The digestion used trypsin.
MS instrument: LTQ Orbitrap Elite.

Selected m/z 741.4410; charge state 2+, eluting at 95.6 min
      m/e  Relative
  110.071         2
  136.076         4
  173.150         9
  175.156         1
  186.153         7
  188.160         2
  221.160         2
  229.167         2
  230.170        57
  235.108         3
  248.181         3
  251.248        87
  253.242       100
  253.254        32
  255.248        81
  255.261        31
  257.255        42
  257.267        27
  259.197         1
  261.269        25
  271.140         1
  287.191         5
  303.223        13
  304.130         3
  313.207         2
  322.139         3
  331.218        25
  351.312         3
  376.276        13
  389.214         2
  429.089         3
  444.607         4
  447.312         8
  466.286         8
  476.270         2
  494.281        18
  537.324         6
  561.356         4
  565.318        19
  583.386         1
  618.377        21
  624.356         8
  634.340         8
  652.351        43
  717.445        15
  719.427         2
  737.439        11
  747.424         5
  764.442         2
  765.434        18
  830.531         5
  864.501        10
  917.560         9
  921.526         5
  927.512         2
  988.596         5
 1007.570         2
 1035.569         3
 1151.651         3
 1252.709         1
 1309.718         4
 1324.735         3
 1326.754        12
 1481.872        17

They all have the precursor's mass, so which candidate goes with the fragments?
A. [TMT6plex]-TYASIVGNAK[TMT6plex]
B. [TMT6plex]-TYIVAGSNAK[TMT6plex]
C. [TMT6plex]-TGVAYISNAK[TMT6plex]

A, [TMT6plex]-TYASIVGNAK[TMT6plex].

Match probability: 99%
Fragment assignments: 136.076 (imm. Y), 230.170 (whole tag), 271.140 (VGN internal), 303.223 (a1), 304.130 (YAS-18 internal), 322.139 (YAS internal), 331.218 (b1), 376.276 (y1), 447.312 (y2), 466.286 (a2), 476.270 (b2-18), 494.281 (b2), 537.324 (a3), 561.356 (y3), 565.318 (b3), 618.377 (y4), 624.356 (a4), 634.340 (b4-18), 652.351 (b4), 717.445 (y5), 737.439 (a5), 747.424 (b5-18), 765.434 (b5), 830.531 (y6), 864.501 (b6), 917.560 (y7), 921.526 (b7), 988.596 (y8), 1007.570 (a8), 1035.569 (b8), 1151.651 (y9), 1481.872 (prec)